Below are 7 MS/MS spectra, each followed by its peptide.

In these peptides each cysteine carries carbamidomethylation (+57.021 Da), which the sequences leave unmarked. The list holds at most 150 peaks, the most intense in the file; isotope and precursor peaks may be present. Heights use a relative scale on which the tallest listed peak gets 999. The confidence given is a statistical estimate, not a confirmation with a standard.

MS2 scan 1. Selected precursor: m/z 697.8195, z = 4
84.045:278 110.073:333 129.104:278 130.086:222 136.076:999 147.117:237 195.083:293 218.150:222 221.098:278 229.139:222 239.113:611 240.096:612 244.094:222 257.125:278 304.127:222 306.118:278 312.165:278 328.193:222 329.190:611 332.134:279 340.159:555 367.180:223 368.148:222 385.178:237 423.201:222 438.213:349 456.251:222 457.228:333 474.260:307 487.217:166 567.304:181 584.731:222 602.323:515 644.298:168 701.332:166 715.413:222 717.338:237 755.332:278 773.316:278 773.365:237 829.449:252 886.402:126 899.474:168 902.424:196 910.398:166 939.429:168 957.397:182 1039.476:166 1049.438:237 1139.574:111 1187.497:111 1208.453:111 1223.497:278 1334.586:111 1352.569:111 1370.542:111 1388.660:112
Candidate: SPHTEIYEHEM[+15.9949]PGGQYSNLQQQAK (strong)
Peak assignments: imm. E-18 at 84.045; imm. H at 110.073; y1-17 at 130.086; imm. Y at 136.076; y2 at 218.150; internal PGGQ at 340.159; internal QQQ at 385.178; b4 at 423.201; y4-18 at 456.251; y4 at 474.260; y5 at 602.323; y13-17(2+) at 701.332; y6 at 715.413; y7 at 829.449; y8-17 at 899.474; b8-18 at 939.429; b11-18 at 1352.569; b11 at 1370.542

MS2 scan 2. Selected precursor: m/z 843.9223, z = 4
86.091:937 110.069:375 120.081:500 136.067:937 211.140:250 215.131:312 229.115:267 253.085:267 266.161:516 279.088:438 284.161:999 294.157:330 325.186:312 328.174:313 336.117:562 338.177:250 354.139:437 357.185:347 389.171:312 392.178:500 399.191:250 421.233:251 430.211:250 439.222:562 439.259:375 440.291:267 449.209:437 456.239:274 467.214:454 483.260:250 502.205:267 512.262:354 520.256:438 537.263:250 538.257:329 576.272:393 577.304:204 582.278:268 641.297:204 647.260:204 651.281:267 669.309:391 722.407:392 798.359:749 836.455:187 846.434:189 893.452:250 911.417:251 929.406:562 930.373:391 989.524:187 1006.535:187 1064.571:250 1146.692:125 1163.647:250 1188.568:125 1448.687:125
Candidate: ESHLAMEMLYDAGIITSAEFVEVNPILDHK (strong)
Peak assignments: imm. H at 110.069; imm. F at 120.081; y2-18 at 266.161; internal NPI at 325.186; b3 at 354.139; internal LYD at 392.178; y3 at 399.191; b4-18 at 449.209; b4 at 467.214; b5-18 at 520.256; b5 at 538.257; b6-18 at 651.281; b6 at 669.309; y6 at 722.407; b7 at 798.359; y7 at 836.455; y9 at 1064.571; y10 at 1163.647

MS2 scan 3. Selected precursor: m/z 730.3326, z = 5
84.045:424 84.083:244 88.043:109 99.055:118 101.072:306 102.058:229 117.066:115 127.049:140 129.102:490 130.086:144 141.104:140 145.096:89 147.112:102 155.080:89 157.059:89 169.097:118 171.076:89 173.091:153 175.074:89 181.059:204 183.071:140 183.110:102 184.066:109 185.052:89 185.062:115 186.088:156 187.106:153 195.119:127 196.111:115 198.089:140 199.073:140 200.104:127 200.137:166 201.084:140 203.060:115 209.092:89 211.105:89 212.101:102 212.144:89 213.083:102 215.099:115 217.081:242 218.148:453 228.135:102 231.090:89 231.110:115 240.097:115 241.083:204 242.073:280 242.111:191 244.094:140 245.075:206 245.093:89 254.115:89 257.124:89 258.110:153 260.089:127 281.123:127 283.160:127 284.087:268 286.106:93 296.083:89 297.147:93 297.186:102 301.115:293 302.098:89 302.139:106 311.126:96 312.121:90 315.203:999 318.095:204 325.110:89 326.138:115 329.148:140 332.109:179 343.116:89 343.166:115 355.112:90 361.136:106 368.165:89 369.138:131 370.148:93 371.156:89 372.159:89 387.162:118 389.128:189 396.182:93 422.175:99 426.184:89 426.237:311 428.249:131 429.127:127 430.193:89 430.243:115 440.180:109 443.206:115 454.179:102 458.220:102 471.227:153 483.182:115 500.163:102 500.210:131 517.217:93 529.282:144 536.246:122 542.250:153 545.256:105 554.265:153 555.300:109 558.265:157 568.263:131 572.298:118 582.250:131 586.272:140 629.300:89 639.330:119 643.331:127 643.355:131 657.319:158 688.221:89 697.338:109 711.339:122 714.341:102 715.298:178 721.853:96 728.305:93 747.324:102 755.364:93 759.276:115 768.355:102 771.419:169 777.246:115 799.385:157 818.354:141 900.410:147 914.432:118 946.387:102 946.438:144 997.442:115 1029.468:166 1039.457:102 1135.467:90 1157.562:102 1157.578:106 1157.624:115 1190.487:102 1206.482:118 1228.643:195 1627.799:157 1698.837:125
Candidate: GSDESDDAKTEAQVQSTAEAGQDVAKEEQAQEPAK (strong)
Peak assignments: imm. E-18 at 84.045; a2 at 117.066; b2-18 at 127.049; y1-18 at 129.102; y1-17 at 130.086; y1 at 147.112; y2-18 at 200.137; y2 at 218.148; b3-18 at 242.073; internal AGQ at 257.124; b3 at 260.089; internal GQD at 301.115; internal DDA at 302.098; y3 at 315.203; internal SDE at 332.109; a4 at 361.136; b4 at 389.128; y4-18 at 426.237; internal VAKE at 428.249; internal DDAK at 430.193; internal AKEE at 458.220; y5 at 572.298; y6 at 643.331; y13(2+) at 721.853; b8 at 777.246; y17(2+) at 914.432; y9 at 1029.468; b21(2+) at 1039.457; y22(2+) at 1157.562; y10 at 1157.578; b12 at 1206.482; y15 at 1627.799; y16 at 1698.837

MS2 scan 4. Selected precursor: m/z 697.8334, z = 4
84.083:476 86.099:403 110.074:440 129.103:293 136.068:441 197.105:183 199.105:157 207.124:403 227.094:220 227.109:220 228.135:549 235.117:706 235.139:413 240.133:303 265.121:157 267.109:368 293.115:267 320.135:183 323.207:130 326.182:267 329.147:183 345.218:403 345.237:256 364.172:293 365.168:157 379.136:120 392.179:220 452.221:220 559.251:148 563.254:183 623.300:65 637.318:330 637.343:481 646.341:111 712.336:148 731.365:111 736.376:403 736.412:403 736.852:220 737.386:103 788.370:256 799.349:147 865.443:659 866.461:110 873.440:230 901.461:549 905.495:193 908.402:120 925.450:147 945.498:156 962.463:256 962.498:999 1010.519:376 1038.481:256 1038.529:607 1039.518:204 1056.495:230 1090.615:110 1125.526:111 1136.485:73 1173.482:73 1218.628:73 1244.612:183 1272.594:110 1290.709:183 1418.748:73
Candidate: LNVYRGS[+79.9663]EHPHEAQKPEVYELRG (strong)
Peak assignments: imm. L/I at 86.099; imm. H at 110.074; b2 at 228.135; internal EAQ at 329.147; y3 at 345.218; internal PHEAQ at 563.254; y5 at 637.318; internal PEVYEL at 731.365; y6 at 736.412; b13-98(2+) at 736.852; y7 at 865.443; b8-98 at 901.461; b16(2+) at 962.463; y8 at 962.498; b9-98 at 1038.529; b9 at 1136.485; y10 at 1218.628; y21-17(2+) at 1272.594; y12 at 1418.748

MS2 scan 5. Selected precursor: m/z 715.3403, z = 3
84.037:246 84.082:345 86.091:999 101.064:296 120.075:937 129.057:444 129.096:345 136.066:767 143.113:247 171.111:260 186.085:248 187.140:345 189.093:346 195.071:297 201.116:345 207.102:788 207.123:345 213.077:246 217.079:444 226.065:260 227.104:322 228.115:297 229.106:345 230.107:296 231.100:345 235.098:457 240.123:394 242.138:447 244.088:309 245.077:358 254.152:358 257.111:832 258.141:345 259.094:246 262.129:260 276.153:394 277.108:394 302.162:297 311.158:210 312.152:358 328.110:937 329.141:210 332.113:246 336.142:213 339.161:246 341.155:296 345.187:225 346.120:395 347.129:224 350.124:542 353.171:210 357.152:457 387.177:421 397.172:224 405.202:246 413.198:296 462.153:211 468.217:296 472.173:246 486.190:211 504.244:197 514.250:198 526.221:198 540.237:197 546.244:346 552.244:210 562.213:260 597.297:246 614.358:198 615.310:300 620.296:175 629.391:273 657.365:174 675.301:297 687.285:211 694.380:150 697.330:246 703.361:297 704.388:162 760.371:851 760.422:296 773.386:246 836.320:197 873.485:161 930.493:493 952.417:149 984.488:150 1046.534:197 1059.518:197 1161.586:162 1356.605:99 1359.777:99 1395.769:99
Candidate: SFDETISASFEGIGAQVEEK (strong)
Peak assignments: y2-18 at 258.141; y2 at 276.153; y3 at 405.202; b5-18 at 562.213; y5-17 at 615.310; b6-18 at 675.301; y6 at 703.361; y7 at 760.371; y8 at 873.485; y9 at 930.493; y10 at 1059.518

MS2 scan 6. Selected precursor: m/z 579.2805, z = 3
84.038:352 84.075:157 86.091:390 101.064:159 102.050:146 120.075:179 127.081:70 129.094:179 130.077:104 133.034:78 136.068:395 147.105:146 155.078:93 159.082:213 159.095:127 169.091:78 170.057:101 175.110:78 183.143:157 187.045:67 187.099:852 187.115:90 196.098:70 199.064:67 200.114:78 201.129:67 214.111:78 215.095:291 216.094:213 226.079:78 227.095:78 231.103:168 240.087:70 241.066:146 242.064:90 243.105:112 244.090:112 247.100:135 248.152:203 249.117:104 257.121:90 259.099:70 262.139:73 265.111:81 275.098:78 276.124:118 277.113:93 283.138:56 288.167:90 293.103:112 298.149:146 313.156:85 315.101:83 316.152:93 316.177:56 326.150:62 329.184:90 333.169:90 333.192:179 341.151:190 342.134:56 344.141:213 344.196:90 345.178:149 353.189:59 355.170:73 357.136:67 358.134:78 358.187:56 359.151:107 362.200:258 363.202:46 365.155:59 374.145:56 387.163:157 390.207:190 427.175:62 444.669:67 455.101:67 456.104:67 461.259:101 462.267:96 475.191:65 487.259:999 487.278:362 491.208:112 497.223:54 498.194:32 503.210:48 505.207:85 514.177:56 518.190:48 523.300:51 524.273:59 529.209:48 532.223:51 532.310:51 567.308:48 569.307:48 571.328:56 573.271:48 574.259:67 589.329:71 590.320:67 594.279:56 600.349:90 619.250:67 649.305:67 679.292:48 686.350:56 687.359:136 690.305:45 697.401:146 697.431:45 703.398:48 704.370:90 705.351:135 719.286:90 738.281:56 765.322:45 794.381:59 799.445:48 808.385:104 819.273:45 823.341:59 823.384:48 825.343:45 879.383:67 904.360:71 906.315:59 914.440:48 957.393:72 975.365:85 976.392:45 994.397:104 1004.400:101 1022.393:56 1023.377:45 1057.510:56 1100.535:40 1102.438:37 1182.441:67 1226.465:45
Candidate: DVEFQQYEPIPGWK (very strong)
Peak assignments: y3-17(2+) at 187.099; a3 at 316.152; y2 at 333.192; b3 at 344.141; y3 at 390.207; y4 at 487.259; b4 at 491.208; parent-18(3+) at 573.271; y5 at 600.349; y6 at 697.401; b8-17 at 1022.393; y9-17 at 1100.535

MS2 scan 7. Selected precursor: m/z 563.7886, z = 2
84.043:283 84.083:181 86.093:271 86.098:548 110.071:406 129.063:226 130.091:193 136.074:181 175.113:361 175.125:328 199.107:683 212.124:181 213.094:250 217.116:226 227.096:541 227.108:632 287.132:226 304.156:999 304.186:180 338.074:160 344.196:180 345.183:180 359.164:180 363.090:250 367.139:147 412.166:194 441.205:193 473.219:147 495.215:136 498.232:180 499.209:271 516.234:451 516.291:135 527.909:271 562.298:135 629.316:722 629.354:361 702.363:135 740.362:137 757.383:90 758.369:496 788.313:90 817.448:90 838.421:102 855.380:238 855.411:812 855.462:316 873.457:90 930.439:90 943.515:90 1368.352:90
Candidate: ASIPELPDER (very strong)
Peak assignments: imm. E-18 at 84.043; imm. L/I at 86.093; y2-17 at 287.132; y2 at 304.156; y4-18 at 498.232; y4-17 at 499.209; y4 at 516.234; y5 at 629.316; y6 at 758.369; y7 at 855.411

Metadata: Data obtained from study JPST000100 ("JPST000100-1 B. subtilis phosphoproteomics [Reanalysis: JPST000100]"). Source species: Bacillus subtilis. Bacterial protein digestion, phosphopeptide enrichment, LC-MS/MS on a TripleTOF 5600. Recorded for this sample: extract: phosphopeptide enrichment. Digestion enzyme: trypsin. Analysis was carried out on TripleTOF 5600.